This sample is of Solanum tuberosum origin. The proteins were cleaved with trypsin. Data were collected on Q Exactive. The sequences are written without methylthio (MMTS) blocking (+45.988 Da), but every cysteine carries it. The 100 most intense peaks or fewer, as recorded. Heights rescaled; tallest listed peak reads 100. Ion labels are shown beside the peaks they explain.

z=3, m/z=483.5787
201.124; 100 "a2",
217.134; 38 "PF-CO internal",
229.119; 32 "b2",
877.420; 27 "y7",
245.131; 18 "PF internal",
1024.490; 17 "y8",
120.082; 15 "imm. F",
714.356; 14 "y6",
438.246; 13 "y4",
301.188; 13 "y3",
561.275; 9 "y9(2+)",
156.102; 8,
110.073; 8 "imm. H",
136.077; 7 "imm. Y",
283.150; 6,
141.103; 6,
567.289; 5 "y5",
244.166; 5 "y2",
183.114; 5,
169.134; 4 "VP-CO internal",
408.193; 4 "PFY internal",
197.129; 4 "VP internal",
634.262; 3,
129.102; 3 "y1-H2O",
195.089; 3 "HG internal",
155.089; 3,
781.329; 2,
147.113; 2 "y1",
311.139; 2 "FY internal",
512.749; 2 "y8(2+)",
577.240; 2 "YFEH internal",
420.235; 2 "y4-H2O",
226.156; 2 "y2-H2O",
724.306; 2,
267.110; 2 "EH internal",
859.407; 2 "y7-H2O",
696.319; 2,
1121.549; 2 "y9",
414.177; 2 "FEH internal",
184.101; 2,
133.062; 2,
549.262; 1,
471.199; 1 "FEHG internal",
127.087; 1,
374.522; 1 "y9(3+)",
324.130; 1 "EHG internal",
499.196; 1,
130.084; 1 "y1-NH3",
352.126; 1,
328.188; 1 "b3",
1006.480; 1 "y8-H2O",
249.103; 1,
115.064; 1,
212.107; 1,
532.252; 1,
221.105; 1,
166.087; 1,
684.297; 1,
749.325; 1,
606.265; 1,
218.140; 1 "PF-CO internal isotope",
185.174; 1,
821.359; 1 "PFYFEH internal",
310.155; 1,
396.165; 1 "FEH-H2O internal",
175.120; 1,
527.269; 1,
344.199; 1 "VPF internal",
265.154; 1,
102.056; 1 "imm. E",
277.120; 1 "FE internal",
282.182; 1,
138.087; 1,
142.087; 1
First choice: DIVPFYFEHGPK
Probability: 0.99
Chemical formula: C71H97N15O18 | Explained intensity: 87% | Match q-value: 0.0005 | Protein: Patatin-T5 (P15478) | Position in protein: 101-112 | Observed mass: 1447.714 Da | Order not fixed by the main ion series: D1-I2